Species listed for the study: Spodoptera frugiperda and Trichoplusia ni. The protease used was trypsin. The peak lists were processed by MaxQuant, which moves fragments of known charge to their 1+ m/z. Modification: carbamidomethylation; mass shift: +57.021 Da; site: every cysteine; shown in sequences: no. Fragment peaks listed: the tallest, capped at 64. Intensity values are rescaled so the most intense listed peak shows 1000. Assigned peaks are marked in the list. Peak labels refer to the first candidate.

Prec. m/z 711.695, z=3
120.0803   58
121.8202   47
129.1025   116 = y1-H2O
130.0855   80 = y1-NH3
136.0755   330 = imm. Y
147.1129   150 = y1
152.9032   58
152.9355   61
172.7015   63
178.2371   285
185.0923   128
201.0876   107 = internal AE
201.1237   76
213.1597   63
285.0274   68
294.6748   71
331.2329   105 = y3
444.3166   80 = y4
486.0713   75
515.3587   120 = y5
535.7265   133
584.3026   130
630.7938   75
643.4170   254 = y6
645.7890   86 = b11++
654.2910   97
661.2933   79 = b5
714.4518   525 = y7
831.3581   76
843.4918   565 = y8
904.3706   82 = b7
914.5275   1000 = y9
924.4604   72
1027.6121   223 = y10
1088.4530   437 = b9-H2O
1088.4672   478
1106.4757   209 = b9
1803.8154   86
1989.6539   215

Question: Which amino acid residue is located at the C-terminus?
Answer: Residue: lysine (K).

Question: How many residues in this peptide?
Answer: The peptide has 19 residues.

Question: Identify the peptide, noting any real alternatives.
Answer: (pyro)-QEYKENETTLAEAQALAIK
Posterior probability: 99%

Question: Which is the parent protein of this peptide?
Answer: Proteasome subunit alpha type-4 (SFRICE_003436, A0A2H1WB52, Spodoptera frugiperda), residues 413 to 431 (shared; other genes: 3).